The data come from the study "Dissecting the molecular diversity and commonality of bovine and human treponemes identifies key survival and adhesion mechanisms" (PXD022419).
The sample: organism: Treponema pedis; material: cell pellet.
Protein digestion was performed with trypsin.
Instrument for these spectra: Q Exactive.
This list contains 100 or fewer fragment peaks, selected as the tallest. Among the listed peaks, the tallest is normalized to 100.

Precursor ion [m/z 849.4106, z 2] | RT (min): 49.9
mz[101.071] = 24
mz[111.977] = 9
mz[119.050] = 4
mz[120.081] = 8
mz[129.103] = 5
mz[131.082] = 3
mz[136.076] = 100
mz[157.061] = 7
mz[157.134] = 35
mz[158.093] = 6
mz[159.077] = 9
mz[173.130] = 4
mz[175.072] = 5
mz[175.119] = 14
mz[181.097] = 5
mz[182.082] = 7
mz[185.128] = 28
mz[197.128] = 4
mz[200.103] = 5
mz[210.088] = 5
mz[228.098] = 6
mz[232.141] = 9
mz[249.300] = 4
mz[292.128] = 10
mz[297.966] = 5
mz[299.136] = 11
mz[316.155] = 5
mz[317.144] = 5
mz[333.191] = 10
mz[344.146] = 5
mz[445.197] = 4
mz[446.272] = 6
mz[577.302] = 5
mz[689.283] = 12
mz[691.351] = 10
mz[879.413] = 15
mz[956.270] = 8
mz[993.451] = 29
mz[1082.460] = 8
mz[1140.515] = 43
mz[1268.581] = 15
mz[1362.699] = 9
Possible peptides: {"IASSAQFNGMNMLTGR": "99%"}
Molecular formula: C70H116N22O23S2; Calculated monoisotopic mass: 1696.8025 Da; Precursor mass error: +2.4 ppm; Matched intensity: 57%; Bonds covered: 11 of 15; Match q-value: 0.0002; Measured neutral mass: 1696.807 Da; Stretches of unproven order: I1-A2, S3-A5, G9-M10
Peak labels: immonium Q (101.07), immonium F (120.08), int AS-CO (131.08), int SS-H2O (157.06), a2 (157.13), y1-NH3 (158.09), int AS (159.08), int SS (175.07), y1 (175.12), b2 (185.13), int AQ (200.10), y2 (232.14), y3-NH3 (316.16), int ASSA (317.14), y3 (333.19), y4 (446.27), y5 (577.30), y6 (691.35), y8 (879.41), y9 (993.45), y10 (1140.52), y11 (1268.58)